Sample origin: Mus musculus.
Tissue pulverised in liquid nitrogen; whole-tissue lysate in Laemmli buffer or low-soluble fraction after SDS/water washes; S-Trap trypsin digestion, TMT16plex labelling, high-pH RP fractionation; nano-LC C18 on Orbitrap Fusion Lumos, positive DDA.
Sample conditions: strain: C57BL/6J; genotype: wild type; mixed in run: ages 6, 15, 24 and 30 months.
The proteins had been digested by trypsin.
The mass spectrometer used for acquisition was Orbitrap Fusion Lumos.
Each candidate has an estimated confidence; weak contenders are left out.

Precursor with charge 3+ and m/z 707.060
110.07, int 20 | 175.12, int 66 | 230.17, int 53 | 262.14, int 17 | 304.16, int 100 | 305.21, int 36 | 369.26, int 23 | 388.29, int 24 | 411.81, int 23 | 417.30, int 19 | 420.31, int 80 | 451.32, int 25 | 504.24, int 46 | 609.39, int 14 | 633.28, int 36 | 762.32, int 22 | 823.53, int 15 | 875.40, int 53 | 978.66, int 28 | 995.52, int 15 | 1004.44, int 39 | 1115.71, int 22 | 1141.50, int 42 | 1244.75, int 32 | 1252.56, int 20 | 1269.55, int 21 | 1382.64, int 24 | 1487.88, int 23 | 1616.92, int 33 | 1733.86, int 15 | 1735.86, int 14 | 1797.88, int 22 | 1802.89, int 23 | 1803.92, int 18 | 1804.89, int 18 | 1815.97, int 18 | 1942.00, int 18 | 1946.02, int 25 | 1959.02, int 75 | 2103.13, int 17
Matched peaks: 175.12 (y(1)), 304.16 (y(2)), 504.24 (y(4)), 633.28 (y(5)), 762.32 (y(6)), 875.40 (y(7)), 1004.44 (y(8)), 1141.50 (y(9)), 1269.55 (y(10)), 1382.64 (y(11)), 369.26 (b(1)^2+), 978.66 (b(3)), 1115.71 (b(4)), 1244.75 (b(5)), 1815.97 (b(10)), 1252.56 (y(10)-NH3), 110.07 (imm(H)), 305.21 (whole tag)
Putative peptide: [TMTpro]-K[TMTpro]IQHELEEAEER
Conf.: 0.50
Alternative assignments: [TMTpro]-K[TMTpro]LQHELEEAEER - 0.50